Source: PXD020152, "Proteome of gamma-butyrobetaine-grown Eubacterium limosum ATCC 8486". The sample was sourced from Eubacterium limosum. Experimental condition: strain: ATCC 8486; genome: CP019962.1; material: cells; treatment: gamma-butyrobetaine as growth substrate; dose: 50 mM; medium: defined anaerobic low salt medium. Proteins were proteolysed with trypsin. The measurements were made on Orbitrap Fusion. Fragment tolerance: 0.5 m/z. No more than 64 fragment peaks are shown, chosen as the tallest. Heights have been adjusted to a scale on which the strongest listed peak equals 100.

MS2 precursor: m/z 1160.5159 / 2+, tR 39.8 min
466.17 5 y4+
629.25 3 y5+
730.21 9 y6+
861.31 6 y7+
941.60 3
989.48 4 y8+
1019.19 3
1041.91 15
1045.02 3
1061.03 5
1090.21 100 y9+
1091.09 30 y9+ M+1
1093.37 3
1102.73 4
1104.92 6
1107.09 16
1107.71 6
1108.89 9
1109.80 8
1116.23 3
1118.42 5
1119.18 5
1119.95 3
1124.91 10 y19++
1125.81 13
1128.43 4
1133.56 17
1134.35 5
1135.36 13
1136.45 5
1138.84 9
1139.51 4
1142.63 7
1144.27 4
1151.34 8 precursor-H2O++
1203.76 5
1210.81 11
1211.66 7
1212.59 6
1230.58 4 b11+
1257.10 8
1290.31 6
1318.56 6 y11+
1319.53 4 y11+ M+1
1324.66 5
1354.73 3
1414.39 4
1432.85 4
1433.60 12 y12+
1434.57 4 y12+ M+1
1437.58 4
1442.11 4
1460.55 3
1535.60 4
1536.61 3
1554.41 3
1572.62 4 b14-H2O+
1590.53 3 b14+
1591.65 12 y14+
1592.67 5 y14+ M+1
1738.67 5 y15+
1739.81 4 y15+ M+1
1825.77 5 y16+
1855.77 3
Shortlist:
#1 AEFFSFGTN(deam)DLTQMTYGFSR [good]
PTMs: deamidation on N9
Calculated mass: 2319.0154 Da
Intensity explained: 48%
Backbone bonds with an ion: 12 of 19
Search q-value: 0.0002
Observed mass: 2319.017 Da
Stretches of unproven order: E2-F4, G7-T8, D10-L11, G17-R20